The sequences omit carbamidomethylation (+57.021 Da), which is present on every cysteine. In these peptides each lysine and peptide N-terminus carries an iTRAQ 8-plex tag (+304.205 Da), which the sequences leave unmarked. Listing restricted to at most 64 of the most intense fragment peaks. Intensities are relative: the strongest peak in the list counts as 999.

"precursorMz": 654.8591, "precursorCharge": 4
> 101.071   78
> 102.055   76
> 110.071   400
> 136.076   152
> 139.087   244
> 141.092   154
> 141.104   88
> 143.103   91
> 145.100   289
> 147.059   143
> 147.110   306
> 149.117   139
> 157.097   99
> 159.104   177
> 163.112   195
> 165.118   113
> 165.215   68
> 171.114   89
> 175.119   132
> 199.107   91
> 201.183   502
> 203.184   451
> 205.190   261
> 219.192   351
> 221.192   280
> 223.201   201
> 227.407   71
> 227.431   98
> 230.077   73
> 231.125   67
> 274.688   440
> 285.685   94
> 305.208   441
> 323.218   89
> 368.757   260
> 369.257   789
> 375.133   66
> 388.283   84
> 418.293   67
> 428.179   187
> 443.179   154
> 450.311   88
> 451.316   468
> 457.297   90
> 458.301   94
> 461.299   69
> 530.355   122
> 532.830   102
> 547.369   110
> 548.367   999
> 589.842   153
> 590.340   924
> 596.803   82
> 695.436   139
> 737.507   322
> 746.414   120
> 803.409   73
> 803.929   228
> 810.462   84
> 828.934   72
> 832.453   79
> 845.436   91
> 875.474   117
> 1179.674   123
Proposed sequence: KPTEDPTNDTVDFPK (prob. 99%)
Modifications: only the fixed ones | Formula: C95[13C]21H186N27[15N]3O37 | Precursor mass error: -5.3 ppm | Backbone bonds with an ion: 9 of 14 | Observed mass: 2615.407 Da | Stretches of unproven order: P2-E4, P6-N8, T10-V11
Peak identities:
102.06: Imm-E
274.69: y2(2+)
369.26: b1(2+)
451.32: y1
530.36: y2-H2O
532.83: b4(2+)
548.37: y2
590.34: b5(2+)
695.44: y3
737.51: b1
746.41: b8(2+)
803.93: b9(2+)
810.46: y4
845.44: b10-H2O(2+)
1179.67: b5

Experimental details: Biological source: Capra hircus. Ovarian proteins extracted, trypsin digested, iTRAQ labelled and pooled; Easy-nLC 1200 C18 nano-LC (60 min gradient) coupled to Orbitrap Exploris 480, nano-ESI positive, data-dependent acquisition with HCD. The sample: strain: Anhui white goat; material: ovary; itraq mix: prepubertal and pubertal ovaries. Protease for the digest: trypsin.